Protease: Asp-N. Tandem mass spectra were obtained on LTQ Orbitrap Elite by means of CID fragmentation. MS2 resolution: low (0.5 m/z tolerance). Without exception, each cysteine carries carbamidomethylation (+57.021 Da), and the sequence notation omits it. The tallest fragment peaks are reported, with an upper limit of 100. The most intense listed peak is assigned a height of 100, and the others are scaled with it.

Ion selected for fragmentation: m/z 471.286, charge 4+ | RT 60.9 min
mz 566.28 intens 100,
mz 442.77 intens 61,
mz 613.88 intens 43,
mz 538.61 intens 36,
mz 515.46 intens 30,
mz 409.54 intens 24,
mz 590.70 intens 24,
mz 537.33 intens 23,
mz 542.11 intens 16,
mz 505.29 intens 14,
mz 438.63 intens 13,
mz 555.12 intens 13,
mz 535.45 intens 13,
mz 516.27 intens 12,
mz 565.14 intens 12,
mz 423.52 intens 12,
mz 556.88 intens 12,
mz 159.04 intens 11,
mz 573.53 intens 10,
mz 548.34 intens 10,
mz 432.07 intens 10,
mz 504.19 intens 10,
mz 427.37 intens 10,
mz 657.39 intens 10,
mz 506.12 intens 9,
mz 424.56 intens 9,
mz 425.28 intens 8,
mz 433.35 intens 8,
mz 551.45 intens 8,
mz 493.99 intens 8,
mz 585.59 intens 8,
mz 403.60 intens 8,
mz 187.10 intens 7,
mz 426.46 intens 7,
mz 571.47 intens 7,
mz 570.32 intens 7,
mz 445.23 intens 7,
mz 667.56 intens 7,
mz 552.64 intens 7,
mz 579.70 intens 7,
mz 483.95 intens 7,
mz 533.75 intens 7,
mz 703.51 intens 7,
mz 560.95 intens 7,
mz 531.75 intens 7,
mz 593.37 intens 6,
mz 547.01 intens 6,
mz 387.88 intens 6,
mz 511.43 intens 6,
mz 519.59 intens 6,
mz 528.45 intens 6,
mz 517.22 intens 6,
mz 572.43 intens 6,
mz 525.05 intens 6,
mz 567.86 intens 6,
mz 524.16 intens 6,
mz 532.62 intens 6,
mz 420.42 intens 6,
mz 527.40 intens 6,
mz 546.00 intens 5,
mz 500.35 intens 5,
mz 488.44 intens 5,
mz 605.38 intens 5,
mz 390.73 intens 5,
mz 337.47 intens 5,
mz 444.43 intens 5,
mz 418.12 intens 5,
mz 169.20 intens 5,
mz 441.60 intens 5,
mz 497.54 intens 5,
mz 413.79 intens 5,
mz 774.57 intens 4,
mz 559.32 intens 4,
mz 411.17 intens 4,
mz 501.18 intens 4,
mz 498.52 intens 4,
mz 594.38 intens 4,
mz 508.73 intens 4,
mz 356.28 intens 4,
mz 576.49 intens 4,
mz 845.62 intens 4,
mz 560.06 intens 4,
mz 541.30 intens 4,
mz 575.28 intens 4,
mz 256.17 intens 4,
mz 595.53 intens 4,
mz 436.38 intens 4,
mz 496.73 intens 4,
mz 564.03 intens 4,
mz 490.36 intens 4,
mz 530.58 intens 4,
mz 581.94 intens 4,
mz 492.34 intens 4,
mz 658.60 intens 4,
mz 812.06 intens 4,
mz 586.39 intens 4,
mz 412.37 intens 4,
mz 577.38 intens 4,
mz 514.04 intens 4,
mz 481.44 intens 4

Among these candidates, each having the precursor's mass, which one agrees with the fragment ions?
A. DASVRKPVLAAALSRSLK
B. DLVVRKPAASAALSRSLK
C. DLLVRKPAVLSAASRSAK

The answer is A, DASVRKPVLAAALSRSLK. Matched ions (b and y): 23 for A, 16 for B and 9 for C.

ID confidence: secure, 99%
Ions assigned:
159.04	a2
187.10	b2
409.54	y12³⁺
423.52	y8²⁺
427.37	b8²⁺
504.19	y14³⁺
515.46	y10²⁺
537.33	y15³⁺
555.12	b11²⁺
565.14	y11²⁺
566.28	y16³⁺
613.88	y12²⁺
657.39	b6
703.51	y6
774.57	y7
845.62	y8